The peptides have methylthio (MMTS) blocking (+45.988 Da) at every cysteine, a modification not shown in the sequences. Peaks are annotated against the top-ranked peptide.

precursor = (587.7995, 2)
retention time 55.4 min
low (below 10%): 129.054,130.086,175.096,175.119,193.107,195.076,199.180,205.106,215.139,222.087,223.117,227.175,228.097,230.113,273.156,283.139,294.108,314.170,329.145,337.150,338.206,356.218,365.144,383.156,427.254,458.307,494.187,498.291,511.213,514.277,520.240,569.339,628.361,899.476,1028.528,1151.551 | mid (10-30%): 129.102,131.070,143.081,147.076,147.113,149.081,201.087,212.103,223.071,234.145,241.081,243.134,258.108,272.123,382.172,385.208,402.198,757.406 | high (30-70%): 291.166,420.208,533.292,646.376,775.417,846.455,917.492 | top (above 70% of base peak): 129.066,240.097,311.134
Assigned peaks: 147.113 -> y1 +K; 234.145 -> y2 +S; 291.166 -> y3 +G; 420.208 -> y4 +E; 533.292 -> y5 +L; 646.376 -> y6 +L; 775.417 -> y7 +E; 846.455 -> y8 +A; 917.492 -> y9 +A; 258.108 -> b2 +EQ; 329.145 -> b3 +A; 129.102 -> y1-H2O; 130.086 -> y1-NH3; 273.156 -> y3-H2O; 402.198 -> y4-H2O; 628.361 -> y6-H2O; 757.406 -> y7-H2O; 899.476 -> y9-H2O; 1028.528 -> y10-NH3; 514.277 -> y10-H2O 2+; 240.097 -> b2-H2O; 241.081 -> b2-NH3; 311.134 -> b3-H2O; 382.172 -> b4-H2O; 383.156 -> b4-NH3; 511.213 -> b5-H2O; 230.113 -> a2; 143.081 -> internal AA; 199.180 -> internal LL-CO; 201.087 -> internal AE; 215.139 -> internal EL-CO; 227.175 -> internal LL; 243.134 -> internal EL; 272.123 -> internal AAE; 314.170 -> internal AEL; 338.206 -> internal ELL-H2O; 356.218 -> internal ELL; 385.208 -> internal AAEL; 427.254 -> internal AELL
First choice: EQAAELLEGSK, high
Mods: none
Formula: C49H83N13O20
Precursor error: -2.8 ppm
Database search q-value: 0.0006
Observed mass: 1173.584 Da

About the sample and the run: Origin (species): Marchantia polymorpha. Proteins were digested with trypsin. The measurements used Orbitrap Exploris 480 as the mass spectrometer and HCD for fragmentation.